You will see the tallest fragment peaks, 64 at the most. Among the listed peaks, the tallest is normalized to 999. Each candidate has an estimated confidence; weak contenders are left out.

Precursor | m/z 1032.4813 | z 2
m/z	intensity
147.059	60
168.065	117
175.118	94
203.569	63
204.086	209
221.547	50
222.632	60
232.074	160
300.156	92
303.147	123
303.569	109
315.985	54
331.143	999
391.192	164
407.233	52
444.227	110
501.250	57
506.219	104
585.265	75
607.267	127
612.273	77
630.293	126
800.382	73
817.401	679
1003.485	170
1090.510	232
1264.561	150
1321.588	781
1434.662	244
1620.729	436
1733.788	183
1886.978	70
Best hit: C[+71.0371]GVIGEIGC[+71.0371]SWPLTDSER (0.99)
Modified residues: propionamide on C1 and propionamide on C9
Monoisotopic mass: 2062.9452 Da
Precursor mass error: +1.4 ppm
Share of listed intensity explained: 82%
Cleavages seen: 14 of 17
Protein: N-acetyltaurine hydrolase (PTER, A6QLJ8)
Observed mass: 2062.948 Da
Order taken from the database: C1-G2, P12-L13, S16-E17
Marked peaks: 147.059 is a1 | 175.118 is y1 | 232.074 is b2 | 300.156 is internal IGE | 303.147 is a3 | 331.143 is b3 | 391.192 is y3 | 444.227 is b4 | 501.250 is b5 | 506.219 is y4 | 607.267 is y5 | 612.273 is b6-H2O | 630.293 is b6 | 817.401 is y7 | 1003.485 is y8 | 1090.510 is y9 | 1264.561 is y10 | 1321.588 is y11 | 1434.662 is y12 | 1620.729 is y14

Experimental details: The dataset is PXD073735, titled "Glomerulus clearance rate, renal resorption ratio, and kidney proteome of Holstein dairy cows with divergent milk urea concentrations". Taxon: Bos taurus. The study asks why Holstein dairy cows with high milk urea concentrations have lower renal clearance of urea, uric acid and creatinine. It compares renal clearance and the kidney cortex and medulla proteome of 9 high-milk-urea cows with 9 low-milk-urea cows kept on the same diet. Conditions of this sample: strain: German Holstein; material: kidney cortex and medulla; medium: total mixed ration, 15% crude protein. Digest: trypsin. These spectra were measured on Q Exactive HF.